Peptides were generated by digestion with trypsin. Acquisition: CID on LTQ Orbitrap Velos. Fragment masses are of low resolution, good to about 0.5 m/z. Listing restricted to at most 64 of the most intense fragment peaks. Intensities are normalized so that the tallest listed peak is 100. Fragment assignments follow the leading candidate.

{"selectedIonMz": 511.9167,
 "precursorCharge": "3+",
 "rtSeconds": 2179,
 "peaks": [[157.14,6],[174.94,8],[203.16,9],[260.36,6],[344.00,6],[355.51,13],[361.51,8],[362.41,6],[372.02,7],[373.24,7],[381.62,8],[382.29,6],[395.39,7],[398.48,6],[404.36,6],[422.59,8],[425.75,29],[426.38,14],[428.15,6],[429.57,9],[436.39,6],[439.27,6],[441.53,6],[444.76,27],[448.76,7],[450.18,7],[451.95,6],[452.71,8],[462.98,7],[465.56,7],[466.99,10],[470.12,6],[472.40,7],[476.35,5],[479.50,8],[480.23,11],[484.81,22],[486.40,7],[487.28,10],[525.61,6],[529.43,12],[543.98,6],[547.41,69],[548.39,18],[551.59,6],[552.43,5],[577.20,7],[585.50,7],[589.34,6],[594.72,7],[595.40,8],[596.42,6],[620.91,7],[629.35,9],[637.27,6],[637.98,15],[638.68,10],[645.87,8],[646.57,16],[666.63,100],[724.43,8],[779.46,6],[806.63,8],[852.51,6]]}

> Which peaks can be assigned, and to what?
  361.51 y3
  547.41 y4
  646.57 y5
  806.63 y6
  589.34 y9++
  425.75 y10+++
  666.63 y11++
  203.16 b2
  529.43 y4-H2O
  444.76 b8++ or y11+++
  637.98 b11++ or y10++
  548.39 y4 13C

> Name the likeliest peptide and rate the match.
1. SDGPQKDC(+57.02)VWTIK (very high, 99%)

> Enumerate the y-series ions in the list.
y3, y4, y5, y6, y9, y10 and y11.

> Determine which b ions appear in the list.
b2.

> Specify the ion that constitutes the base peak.
m/z 666.63 corresponds to y11++, i.e. the last 11 residues (GPQKDCVWTIK), charge 2+.

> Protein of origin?
Carbohydrate-binding protein AWN (P26776), residues 43 to 55 (shared; other genes: 12).